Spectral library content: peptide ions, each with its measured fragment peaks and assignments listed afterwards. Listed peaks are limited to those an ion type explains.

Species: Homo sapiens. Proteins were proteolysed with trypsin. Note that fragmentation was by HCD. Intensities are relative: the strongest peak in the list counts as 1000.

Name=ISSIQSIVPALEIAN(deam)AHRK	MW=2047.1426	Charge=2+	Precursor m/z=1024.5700
m/z,RelativeIntensity,assignment
129.102,68,y1-H2O
147.113,39,y1
173.128,66,a2
201.124,85,b2
216.098,51,int(QS)
242.150,55,int(IQ)
270.144,143,b3-H2O
282.181,21,int(PAL)
288.154,54,b3
303.210,22,y2
311.171,66,int(SIQ-H2O)
329.182,98,int(SIQ)
383.225,109,b4-H2O
411.223,44,int(PALE)
416.213,83,int(SSIQ)
440.266,80,y3
511.309,530,y4
529.303,78,b5
598.317,122,b6-H2O
610.841,38,y11(2+)
616.329,48,b6
626.333,140,y5
697.382,151,y6
711.403,53,b7-H2O
729.409,44,b7
810.463,103,y7
939.496,49,y8
1016.065,44,parent-NH3(2+)
1123.605,42,y10
1202.655,80,y11-H2O
1220.674,1000,y11
1301.719,21,y12-H2O
1319.742,328,y12
1432.834,77,y13
1433.829,80,y13 13C
1519.851,132,y14
1520.862,141,y14 13C
1647.924,22,y15
1648.915,44,y15 13C
Match confidence: 0.90